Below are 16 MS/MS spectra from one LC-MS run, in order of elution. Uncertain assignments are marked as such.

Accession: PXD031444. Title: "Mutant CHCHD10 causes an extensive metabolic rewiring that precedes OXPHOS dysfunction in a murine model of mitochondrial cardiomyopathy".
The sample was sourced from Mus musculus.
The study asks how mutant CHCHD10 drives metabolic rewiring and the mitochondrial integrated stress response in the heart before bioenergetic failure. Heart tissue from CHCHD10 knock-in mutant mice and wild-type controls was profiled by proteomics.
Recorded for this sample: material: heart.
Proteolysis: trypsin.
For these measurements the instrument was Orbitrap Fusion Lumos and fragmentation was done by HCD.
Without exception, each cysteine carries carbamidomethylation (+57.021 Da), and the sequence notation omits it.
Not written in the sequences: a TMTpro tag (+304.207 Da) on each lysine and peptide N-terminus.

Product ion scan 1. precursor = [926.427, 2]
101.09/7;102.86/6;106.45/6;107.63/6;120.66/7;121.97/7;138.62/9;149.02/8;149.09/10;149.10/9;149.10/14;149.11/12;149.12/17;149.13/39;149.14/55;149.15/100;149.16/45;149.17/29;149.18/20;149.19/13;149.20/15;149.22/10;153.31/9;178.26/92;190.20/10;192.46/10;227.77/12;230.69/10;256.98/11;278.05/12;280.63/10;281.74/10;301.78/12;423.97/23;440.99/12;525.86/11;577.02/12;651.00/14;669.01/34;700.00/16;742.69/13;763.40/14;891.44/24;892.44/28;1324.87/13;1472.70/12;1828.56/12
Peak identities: no assignments
Possible sequences: not identified

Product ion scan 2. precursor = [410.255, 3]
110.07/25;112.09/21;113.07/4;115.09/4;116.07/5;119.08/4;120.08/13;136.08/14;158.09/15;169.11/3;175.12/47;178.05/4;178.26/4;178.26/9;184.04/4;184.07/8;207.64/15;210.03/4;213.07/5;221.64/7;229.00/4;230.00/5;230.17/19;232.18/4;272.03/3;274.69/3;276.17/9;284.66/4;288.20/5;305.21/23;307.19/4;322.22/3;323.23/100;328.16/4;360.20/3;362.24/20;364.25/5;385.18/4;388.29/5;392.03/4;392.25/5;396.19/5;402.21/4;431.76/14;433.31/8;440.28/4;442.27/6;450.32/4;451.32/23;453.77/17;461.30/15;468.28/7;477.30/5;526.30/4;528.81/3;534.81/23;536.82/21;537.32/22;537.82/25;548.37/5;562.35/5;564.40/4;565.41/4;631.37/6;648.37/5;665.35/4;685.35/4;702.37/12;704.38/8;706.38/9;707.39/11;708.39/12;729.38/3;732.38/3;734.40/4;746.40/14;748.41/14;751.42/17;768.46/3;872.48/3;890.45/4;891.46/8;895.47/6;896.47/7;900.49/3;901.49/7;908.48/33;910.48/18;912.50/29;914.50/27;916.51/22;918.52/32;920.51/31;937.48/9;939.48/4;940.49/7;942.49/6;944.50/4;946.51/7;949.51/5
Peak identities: no assignments
Possible sequences: not identified

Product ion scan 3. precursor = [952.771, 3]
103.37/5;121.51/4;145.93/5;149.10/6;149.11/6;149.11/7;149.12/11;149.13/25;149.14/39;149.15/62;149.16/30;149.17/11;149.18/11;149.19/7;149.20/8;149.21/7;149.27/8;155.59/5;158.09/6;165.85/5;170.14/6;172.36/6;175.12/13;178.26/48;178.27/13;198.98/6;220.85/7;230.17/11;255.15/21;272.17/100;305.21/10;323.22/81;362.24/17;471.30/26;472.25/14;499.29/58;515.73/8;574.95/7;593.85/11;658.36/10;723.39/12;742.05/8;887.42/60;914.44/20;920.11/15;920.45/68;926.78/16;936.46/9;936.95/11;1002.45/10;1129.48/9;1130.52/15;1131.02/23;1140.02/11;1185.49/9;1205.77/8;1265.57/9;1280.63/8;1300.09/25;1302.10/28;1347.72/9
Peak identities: no assignments
Possible sequences: unknown

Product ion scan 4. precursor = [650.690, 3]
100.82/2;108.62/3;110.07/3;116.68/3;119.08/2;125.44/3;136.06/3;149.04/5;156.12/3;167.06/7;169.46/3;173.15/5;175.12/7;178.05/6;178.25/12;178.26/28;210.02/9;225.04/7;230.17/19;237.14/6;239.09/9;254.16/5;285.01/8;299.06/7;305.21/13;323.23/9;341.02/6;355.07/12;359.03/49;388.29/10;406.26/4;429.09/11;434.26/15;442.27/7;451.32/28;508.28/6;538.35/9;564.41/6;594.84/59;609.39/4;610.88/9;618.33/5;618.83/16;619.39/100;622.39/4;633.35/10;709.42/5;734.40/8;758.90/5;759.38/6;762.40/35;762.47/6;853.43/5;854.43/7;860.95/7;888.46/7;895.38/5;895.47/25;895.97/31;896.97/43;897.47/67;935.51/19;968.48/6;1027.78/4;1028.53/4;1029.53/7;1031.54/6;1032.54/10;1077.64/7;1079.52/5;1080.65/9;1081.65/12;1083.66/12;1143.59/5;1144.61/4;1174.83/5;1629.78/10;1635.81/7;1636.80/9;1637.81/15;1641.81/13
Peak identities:
451.32 y1
622.39 y3
709.42 y4
935.51 y6
594.84 y8^2+
758.90 y12^2+
434.26 b1
633.35 b4
762.40 b5
508.28 b7^2+
406.26 a1
734.40 a5
305.21 whole tag
Possible sequences:
1. EAGAEPRPESGNK [very likely, 85%]
2. other [long shot, 15%]
PTMs: only the fixed ones
Protein: Alpha-1,2-mannosyltransferase ALG9 (Alg9, Q8VDI9)

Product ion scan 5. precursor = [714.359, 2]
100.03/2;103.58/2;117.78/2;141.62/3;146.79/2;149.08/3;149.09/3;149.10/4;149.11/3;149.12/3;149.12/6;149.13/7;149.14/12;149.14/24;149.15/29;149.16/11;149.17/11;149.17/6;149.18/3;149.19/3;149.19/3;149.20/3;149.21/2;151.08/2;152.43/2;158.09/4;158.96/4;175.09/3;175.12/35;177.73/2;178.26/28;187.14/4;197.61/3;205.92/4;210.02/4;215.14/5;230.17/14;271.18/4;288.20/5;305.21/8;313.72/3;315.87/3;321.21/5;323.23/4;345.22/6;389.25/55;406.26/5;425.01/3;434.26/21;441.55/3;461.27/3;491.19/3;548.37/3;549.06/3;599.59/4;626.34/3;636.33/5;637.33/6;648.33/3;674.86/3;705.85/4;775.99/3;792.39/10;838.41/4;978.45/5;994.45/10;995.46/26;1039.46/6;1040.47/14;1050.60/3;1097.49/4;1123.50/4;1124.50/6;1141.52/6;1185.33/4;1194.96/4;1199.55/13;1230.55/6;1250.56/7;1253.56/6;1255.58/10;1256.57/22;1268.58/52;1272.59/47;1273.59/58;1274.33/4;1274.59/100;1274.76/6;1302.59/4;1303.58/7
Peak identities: no assignments
Possible sequences: none found

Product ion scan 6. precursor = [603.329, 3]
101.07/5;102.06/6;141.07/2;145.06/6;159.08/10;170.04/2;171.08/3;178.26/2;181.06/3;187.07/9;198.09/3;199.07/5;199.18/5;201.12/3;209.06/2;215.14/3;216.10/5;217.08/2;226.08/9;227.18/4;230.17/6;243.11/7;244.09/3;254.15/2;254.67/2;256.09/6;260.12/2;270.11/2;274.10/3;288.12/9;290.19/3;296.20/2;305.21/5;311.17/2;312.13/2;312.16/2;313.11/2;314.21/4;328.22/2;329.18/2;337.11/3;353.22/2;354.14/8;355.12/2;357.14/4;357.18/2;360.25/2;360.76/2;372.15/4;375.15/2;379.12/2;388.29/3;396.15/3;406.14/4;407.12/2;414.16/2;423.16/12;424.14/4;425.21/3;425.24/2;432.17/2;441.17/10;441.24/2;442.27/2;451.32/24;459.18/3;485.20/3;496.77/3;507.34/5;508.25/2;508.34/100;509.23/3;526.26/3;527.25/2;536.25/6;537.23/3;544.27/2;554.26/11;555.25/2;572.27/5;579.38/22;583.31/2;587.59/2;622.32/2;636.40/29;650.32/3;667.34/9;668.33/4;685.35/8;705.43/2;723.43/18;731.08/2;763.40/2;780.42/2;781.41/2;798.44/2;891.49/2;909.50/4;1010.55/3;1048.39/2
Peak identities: no assignments
Possible sequences: no confident match

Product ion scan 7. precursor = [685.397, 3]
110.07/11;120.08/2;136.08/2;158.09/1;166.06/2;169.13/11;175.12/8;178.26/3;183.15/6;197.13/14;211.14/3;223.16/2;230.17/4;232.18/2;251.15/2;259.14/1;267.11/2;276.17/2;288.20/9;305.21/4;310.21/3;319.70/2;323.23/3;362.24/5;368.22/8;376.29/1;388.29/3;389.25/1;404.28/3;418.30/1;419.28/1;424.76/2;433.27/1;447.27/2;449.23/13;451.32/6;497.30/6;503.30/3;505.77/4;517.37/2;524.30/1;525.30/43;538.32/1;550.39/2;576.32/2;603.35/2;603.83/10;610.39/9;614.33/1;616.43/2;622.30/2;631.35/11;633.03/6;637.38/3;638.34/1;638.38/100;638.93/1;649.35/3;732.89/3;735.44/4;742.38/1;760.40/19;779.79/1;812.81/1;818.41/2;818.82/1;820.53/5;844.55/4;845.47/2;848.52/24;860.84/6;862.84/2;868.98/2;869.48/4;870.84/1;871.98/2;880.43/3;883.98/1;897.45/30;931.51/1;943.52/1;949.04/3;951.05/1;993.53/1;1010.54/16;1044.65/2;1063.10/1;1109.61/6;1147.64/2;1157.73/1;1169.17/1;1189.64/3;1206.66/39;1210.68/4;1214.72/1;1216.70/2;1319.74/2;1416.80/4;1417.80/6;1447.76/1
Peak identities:
175.12 y1
276.17 y2
389.25 y3
503.30 y4
631.35 y5
760.40 y6
897.45 y7
449.23 y7^2+
1010.54 y8
505.77 y8^2+
1109.61 y9
1206.66 y10
603.83 y10^2+
1319.74 y11
1416.80 y12
362.24 b1
525.30 b2
638.38 b3
735.44 b4
848.52 b5
1044.65 b7
1157.73 b8
158.09 y1-17
259.14 y2-17
614.33 y5-17
742.38 y6-18
880.43 y7-17
1189.64 y10-17
497.30 a2
610.39 a3
820.53 a5
169.13 internal PV-28
183.15 internal IP-28
197.13 internal PV
211.14 internal IP
223.16 internal IH-28
251.15 internal IH
267.11 internal HE
310.21 internal IPV
447.27 internal PVIH
576.32 internal PVIHE
110.07 Imm-H
136.08 Imm-Y
305.21 whole tag
1417.80 y12 M+1
Possible sequences:
1. GYIPIPVIHEQNITR [very likely, 90%]
PTMs: only the fixed ones

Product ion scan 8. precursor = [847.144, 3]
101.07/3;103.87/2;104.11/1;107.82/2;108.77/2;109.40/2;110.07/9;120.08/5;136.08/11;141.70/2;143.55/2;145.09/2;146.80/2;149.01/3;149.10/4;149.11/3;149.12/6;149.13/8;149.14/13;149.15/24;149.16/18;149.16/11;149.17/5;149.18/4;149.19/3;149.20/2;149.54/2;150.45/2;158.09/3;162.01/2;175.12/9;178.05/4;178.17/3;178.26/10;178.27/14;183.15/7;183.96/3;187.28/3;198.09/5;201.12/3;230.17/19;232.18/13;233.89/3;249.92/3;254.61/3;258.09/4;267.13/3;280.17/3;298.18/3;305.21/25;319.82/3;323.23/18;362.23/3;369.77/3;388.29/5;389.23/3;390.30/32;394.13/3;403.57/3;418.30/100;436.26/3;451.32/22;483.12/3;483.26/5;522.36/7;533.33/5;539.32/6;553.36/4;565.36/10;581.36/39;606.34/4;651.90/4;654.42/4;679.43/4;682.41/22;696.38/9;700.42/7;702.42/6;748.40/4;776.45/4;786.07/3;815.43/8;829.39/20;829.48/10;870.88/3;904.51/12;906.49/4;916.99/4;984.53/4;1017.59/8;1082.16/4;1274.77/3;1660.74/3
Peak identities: no assignments
Possible sequences: unassigned

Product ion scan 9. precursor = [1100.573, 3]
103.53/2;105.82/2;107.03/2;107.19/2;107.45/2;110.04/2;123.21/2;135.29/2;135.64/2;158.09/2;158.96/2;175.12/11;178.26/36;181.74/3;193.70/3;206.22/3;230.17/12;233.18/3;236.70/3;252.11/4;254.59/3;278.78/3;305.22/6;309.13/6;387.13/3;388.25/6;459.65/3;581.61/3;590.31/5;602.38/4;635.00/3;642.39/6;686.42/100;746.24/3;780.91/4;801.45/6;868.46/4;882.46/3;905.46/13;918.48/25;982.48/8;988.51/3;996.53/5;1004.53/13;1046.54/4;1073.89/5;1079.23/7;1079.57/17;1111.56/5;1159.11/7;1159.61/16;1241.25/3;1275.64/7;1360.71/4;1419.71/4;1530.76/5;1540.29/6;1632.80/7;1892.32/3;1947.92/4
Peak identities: no assignments
Possible sequences: none found

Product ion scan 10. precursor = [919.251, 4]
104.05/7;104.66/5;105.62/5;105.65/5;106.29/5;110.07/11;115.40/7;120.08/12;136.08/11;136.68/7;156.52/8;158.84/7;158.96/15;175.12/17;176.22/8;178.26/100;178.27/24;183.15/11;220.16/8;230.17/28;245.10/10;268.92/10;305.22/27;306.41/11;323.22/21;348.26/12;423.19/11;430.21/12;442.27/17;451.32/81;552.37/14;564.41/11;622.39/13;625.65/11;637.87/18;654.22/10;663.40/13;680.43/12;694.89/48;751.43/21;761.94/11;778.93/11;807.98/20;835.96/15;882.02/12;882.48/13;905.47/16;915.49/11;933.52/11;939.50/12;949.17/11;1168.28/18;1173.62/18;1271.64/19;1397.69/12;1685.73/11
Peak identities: no assignments
Possible sequences: unidentified

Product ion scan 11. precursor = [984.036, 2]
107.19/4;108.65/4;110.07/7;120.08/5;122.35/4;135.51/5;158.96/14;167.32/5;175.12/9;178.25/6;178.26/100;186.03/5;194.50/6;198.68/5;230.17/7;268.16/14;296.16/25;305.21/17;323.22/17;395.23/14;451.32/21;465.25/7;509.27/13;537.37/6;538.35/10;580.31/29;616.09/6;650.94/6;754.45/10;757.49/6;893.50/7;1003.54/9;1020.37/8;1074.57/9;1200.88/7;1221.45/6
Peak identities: no assignments
Possible sequences: unidentified

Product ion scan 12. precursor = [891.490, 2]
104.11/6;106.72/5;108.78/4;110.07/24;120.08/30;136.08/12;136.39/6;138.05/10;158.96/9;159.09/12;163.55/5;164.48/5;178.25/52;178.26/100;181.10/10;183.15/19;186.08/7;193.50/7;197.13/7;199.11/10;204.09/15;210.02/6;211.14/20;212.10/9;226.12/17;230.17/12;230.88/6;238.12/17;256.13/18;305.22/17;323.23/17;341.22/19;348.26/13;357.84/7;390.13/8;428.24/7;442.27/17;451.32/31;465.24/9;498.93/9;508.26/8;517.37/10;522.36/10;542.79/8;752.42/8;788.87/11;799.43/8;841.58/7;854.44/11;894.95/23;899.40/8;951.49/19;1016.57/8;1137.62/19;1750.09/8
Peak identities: no assignments
Possible sequences: no confident match

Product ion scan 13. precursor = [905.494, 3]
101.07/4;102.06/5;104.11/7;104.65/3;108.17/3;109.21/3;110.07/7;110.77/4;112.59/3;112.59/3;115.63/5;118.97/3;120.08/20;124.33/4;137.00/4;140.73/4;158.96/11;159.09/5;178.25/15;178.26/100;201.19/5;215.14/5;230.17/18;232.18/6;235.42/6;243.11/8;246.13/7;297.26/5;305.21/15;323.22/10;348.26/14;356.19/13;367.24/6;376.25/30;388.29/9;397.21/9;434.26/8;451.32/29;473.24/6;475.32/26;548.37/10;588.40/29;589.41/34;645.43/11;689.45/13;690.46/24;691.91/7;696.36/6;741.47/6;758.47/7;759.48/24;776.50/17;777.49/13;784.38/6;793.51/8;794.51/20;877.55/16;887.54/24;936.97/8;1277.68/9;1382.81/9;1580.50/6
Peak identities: no assignments
Possible sequences: no peptide assigned

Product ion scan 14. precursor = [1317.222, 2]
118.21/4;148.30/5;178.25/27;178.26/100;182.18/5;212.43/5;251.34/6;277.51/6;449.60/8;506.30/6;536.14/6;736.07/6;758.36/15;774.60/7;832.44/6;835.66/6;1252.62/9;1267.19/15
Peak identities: no assignments
Possible sequences: not identified

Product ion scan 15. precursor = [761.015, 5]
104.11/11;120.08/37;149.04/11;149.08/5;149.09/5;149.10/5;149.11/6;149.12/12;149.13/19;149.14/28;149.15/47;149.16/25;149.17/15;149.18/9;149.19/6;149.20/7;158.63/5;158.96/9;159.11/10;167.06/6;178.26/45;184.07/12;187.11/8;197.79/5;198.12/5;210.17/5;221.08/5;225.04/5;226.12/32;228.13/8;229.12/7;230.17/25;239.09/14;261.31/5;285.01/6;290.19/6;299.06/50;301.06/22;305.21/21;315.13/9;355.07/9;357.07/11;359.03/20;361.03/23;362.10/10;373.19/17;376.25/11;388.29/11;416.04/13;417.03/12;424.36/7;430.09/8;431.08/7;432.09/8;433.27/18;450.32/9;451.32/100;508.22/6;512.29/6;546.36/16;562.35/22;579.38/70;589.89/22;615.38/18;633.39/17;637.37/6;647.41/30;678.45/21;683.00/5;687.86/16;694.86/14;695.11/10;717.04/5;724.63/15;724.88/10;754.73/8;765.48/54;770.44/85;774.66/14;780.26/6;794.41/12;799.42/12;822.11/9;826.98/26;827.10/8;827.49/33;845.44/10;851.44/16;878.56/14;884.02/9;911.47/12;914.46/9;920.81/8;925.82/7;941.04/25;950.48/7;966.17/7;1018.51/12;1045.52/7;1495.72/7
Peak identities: no assignments
Possible sequences: no confident match

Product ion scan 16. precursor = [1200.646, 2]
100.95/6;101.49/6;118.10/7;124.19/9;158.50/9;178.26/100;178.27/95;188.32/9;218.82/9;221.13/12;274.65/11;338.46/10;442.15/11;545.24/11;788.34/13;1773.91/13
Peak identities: no assignments
Possible sequences: no confident match